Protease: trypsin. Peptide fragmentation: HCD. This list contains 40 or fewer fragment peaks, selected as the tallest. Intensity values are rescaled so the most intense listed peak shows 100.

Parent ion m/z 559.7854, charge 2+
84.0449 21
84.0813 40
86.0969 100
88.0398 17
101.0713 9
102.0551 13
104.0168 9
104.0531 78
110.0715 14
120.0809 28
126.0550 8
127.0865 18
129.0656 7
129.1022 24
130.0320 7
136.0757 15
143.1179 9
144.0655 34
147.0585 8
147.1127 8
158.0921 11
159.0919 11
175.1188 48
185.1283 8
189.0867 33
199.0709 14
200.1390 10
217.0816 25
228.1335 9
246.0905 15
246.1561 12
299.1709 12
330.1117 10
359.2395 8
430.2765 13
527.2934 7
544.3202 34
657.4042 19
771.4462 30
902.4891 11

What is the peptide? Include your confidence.
1. DTMNINALAR	0.99

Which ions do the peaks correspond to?
175.1188 [y1] | 246.1561 [y2] | 359.2395 [y3] | 430.2765 [y4] | 544.3202 [y5] | 657.4042 [y6] | 771.4462 [y7] | 902.4891 [y8] | 217.0816 [b2] | 158.0921 [y1-17] | 527.2934 [y5-17] | 199.0709 [b2-18] | 330.1117 [b3-18] | 88.0398 [a1] | 189.0867 [a2] | 185.1283 [internal AL] | 200.1390 [internal NI-28] | 228.1335 [internal NI] | 246.0905 [internal MN] | 299.1709 [internal INA] | 86.0969 [immonium L/I] | 104.0531 [immonium M]

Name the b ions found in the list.
b2.

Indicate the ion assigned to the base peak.
m/z 86.0969: immonium L/I, the immonium ion of leucine or isoleucine.